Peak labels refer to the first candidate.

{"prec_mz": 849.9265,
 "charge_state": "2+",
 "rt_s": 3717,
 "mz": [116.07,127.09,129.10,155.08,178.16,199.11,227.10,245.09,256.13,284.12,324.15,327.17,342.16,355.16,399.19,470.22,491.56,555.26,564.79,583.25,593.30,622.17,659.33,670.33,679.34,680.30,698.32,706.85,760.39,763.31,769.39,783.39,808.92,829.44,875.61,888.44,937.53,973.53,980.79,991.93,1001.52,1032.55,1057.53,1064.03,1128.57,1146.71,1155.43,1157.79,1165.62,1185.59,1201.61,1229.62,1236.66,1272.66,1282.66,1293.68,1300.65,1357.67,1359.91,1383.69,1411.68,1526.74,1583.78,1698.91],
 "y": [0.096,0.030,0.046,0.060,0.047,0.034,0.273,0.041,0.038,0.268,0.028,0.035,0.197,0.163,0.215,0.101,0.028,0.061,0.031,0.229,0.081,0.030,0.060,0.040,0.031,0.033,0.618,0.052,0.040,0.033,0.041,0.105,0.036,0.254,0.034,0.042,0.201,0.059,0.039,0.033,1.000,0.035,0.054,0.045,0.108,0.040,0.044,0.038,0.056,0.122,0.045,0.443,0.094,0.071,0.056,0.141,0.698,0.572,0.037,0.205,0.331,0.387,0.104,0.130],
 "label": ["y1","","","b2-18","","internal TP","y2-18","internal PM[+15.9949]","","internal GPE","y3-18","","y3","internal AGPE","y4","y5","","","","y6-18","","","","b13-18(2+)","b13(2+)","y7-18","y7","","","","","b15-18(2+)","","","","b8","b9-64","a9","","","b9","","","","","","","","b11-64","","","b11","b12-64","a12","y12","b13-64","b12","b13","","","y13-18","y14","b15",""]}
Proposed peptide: ATPM[+15.9949]LMRALPMAGPEP
Probability: 50%
Competing matches: ATPMLM[+15.9949]RALPMAGPEP (prob. 45%)
Too few site-determining ions to place the modification firmly.
Precursor neutral mass: 1697.838 Da

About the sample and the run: The sample was obtained from Bos taurus. No enzymatic digestion preceded the measurement of these peptides.